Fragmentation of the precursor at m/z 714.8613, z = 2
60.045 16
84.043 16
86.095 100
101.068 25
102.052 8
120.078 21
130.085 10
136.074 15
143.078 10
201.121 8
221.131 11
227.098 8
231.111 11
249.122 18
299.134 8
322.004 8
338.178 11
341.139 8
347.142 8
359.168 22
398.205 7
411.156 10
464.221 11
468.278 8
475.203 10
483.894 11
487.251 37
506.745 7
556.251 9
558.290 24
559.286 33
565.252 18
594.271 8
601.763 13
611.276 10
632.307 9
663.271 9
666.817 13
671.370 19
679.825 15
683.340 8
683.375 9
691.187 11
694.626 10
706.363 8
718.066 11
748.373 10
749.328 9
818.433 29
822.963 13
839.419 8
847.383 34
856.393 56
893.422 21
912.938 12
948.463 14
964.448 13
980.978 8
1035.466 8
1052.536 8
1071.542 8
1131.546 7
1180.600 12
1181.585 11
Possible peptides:
  FTQSFFLAPQDK, probability 0.99
Modifications: none | Formula: C68H97N15O19 | Error: -0.3 ppm | Bonds covered: 7 of 11 | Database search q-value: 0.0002 | Measured neutral mass: 1427.708 Da
Fragment ions:
60.045 16 S immonium
84.043 16 Q-17 immonium
86.095 100 L/I immonium
101.068 25 n/a
102.052 8 n/a
120.078 21 F immonium
130.085 10 y1-17
136.074 15 n/a
143.078 10 n/a
201.121 8 n/a
221.131 11 a2
227.098 8 n/a
231.111 11 b2-18
249.122 18 b2
299.134 8 n/a
322.004 8 n/a
338.178 11 n/a
341.139 8 n/a
347.142 8 n/a
359.168 22 b3-18
398.205 7 n/a
411.156 10 n/a
464.221 11 b4
468.278 8 n/a
475.203 10 n/a
483.894 11 n/a
487.251 37 y4
506.745 7 n/a
556.251 9 n/a
558.290 24 y5
559.286 33 n/a
565.252 18 n/a
594.271 8 n/a
601.763 13 n/a
611.276 10 b5
632.307 9 n/a
663.271 9 n/a
666.817 13 n/a
671.370 19 y6
679.825 15 n/a
683.340 8 n/a
683.375 9 n/a
691.187 11 n/a
694.626 10 n/a
706.363 8 n/a
718.066 11 n/a
748.373 10 n/a
749.328 9 n/a
818.433 29 y7
822.963 13 n/a
839.419 8 n/a
847.383 34 n/a
856.393 56 n/a
893.422 21 n/a
912.938 12 n/a
948.463 14 n/a
964.448 13 n/a
980.978 8 n/a
1035.466 8 n/a
1052.536 8 y9
1071.542 8 n/a
1131.546 7 n/a
1180.600 12 y10
1181.585 11 n/a

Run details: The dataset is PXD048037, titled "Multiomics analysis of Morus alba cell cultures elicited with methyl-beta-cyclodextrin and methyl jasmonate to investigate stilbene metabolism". The sample was taken from Morus alba. Sample conditions: material: suspension culture cells; extract: total protein, phenol extraction, tryptic digest. Proteins were proteolysed with trypsin. Fragmentation: CID; instrument: 6550 iFunnel Q-TOF LC/MS.